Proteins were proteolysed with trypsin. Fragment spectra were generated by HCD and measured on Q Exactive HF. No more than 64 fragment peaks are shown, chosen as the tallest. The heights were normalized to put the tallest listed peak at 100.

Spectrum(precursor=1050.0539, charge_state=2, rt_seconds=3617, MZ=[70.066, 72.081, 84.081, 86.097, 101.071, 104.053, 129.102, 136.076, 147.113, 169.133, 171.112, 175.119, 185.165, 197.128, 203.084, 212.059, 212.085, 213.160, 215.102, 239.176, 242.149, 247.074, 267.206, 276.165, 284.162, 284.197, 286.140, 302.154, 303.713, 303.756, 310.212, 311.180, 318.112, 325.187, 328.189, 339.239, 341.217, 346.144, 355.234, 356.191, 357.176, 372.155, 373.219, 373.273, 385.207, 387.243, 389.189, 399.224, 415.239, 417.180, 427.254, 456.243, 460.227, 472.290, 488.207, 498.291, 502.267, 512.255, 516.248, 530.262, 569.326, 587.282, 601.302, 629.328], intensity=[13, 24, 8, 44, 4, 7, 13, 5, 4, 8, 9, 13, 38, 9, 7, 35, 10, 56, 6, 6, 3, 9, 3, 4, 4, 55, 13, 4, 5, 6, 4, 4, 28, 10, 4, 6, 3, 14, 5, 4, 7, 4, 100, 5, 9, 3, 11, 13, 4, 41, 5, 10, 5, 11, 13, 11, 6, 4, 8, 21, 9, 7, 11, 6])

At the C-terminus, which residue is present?
Arginine, written R.

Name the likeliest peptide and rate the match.
IVAMDVAPVQIDNNFVPTR
Probability: 0.99

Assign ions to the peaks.
175.12: y1; 276.17: y2; 373.22: y3; 472.29: y4; 213.16: b2; 284.20: b3; 415.24: b4; 530.26: b5; 629.33: b6; 356.19: y3-NH3; 512.26: b5-H2O; 185.17: a2; 387.24: a4; 502.27: a5; 169.13: internal PV-CO; 171.11: internal VA; 197.13: internal PV; 203.08: internal AM; 215.10: internal DV; 242.15: internal QI; 247.07: internal MD; 286.14: internal DVA; 302.15: internal VAM; 318.11: internal AMD; 325.19: internal PVQ; 341.22: internal VQI; 346.14: internal MDV; 357.18: internal QID; 417.18: internal VAMD; 456.24: internal VQID; 70.07: immonium P; 72.08: immonium V; 86.10: immonium L/I; 101.07: immonium Q; 104.05: immonium M

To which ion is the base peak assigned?
It is y3 at m/z 373.219: the last 3 residues (PTR), charge 1+.